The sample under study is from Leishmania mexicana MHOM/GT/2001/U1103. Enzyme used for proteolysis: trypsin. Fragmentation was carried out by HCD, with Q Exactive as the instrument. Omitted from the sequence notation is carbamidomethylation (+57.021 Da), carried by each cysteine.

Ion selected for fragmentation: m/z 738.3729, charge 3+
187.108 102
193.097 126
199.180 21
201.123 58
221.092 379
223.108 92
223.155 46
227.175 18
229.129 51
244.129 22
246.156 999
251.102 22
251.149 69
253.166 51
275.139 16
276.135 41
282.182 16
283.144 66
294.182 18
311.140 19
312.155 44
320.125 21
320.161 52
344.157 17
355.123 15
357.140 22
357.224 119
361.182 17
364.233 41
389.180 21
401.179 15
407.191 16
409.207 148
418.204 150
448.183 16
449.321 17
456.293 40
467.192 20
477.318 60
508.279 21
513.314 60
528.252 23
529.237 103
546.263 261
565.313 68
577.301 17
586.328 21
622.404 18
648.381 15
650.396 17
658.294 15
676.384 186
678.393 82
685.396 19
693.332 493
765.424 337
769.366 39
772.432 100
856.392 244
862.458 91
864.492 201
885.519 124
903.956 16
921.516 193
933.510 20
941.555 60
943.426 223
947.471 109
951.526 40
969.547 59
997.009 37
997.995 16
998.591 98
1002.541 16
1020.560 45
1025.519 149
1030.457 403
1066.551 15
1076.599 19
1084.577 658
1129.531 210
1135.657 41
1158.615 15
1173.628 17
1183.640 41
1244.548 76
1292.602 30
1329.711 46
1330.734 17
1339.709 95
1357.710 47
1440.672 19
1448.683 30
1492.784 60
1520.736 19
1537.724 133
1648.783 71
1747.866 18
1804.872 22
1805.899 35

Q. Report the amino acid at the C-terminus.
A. Arginine (R)

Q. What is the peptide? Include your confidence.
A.
1. YGVSLRPPVDVSSYFQGDAR (prob. 0.99)

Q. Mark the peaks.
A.
187.108,internal VS
193.097,a2
201.123,internal SL
221.092,b2
223.108,internal SY-CO
229.129,y2-NH3
244.129,internal GVS
246.156,y2
251.102,internal SY
276.135,internal FQ
283.144,internal YF-CO
294.182,internal PPV
311.140,internal YF
312.155,internal PVD
320.161,b3
344.157,y3-NH3
357.224,internal SLR
361.182,y3
389.180,b4-H2O
401.179,y4-NH3
407.191,b4
409.207,internal PPVD
418.204,y4
448.183,internal FQGD
456.293,internal VSLR
508.279,internal PPVDV
528.252,y5-H2O
529.237,y5-NH3
546.263,y5
693.332,y6
769.366,y14²⁺
856.392,y7
903.956,y16²⁺
941.555,a9
943.426,y8
947.471,y17²⁺
969.547,b9
997.009,y18²⁺
1025.519,y19²⁺
1030.457,y9
1084.577,b10
1129.531,y10
1183.640,b11
1244.548,y11
1329.711,a13
1339.709,b13-H2O
1357.710,b13
1440.672,y13
1537.724,y14